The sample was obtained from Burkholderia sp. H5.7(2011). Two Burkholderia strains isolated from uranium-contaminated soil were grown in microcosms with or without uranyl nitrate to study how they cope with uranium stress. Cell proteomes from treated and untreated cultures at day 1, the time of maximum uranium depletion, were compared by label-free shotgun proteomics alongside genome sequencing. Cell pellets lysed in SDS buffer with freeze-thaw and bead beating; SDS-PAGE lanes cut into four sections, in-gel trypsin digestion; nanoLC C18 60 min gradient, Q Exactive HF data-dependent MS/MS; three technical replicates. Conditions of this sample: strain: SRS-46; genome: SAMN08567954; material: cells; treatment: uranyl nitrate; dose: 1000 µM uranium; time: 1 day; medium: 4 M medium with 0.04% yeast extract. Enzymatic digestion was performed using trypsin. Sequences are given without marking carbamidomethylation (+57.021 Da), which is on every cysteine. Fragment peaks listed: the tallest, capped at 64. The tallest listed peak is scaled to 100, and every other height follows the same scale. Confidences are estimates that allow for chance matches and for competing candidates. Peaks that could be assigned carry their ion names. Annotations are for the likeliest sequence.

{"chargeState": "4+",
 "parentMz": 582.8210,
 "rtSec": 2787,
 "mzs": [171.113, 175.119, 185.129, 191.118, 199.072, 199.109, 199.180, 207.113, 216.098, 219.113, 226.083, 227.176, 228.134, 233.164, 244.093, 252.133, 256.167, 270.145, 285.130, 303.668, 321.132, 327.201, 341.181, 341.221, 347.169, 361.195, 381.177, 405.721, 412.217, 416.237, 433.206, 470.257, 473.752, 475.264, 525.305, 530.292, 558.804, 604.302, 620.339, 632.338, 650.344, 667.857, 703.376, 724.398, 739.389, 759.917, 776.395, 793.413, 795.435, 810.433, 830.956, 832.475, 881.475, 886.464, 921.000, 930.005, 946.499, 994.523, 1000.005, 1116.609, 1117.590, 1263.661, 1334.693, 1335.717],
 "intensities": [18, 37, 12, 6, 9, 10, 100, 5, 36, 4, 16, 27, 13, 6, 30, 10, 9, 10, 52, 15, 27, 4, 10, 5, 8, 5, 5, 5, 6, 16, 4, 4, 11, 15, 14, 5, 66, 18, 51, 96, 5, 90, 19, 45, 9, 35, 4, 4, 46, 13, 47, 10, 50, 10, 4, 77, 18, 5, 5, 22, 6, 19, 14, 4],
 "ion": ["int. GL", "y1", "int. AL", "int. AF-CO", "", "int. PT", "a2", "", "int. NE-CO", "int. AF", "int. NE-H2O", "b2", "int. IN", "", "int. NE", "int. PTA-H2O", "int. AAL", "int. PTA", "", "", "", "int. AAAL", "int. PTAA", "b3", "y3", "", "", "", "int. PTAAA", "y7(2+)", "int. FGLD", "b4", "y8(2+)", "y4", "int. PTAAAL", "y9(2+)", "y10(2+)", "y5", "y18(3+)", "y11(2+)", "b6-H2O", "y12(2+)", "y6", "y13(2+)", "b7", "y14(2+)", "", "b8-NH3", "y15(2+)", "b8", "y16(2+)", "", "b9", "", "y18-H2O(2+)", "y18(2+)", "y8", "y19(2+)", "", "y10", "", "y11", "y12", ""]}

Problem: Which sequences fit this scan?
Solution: IINEPTAAALAFGLDKVEKGDR
Certainty: 99%

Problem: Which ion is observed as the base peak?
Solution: The peak at m/z 199.180 is a2: the first 2 residues (II), charge 1+, minus CO.